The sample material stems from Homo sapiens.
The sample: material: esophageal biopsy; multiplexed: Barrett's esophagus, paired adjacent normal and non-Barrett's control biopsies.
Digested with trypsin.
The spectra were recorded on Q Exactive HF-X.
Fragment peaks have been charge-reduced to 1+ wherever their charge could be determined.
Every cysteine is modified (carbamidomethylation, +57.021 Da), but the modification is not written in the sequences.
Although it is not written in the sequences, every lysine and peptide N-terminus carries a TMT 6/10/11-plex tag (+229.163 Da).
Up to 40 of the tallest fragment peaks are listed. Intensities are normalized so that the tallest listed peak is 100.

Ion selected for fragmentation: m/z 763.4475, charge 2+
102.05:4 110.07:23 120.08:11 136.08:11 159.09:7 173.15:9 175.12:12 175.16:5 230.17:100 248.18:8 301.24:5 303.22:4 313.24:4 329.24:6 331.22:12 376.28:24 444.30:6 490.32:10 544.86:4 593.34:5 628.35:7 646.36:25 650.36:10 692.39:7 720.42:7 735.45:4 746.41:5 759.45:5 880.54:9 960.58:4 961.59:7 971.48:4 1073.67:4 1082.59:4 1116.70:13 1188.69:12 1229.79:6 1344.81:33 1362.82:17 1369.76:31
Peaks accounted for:
y5	880.54
y7	1082.59
b1	331.22
b2	444.30
b4	646.36
b5	759.45
b6	1116.70
b7	1229.79
b8	1344.81
b4-H2O	628.35
a1	303.22
immonium Y	136.08
tag ion	230.17
Leading candidate: TLSDLKLDY
Certainty: 0.99
Calculated monoisotopic mass: 1524.8805 Da | Explained intensity: 48% | Backbone bonds with an ion: 7 of 8 | Precursor neutral mass: 1524.880 Da | Cleavage: one end was not made by the enzyme